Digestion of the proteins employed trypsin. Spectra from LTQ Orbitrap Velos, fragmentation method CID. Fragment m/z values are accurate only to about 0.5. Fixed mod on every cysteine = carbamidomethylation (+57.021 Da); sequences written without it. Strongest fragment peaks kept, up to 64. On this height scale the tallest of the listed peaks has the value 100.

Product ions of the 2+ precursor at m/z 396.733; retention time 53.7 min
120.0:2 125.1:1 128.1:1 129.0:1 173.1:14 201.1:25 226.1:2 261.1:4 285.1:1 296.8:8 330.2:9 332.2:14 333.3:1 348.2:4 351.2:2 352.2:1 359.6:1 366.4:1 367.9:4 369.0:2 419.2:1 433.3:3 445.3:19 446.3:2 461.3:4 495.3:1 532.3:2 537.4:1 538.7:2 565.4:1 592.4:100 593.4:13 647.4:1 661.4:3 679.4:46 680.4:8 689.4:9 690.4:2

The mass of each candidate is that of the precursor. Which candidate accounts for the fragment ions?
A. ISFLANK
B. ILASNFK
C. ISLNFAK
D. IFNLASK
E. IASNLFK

ISFLANK, listed as A.

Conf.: 0.99
Fragment ions: 120.0 -> imm. F; 173.1 -> a2; 201.1 -> b2; 261.1 -> y2; 296.8 -> y5^2; 330.2 -> b3-H2O; 332.2 -> y3; 348.2 -> b3; 433.3 -> a4; 445.3 -> y4; 446.3 -> y4+i; 461.3 -> b4; 592.4 -> y5; 593.4 -> y5+i; 661.4 -> y6-H2O; 679.4 -> y6; 680.4 -> y6+i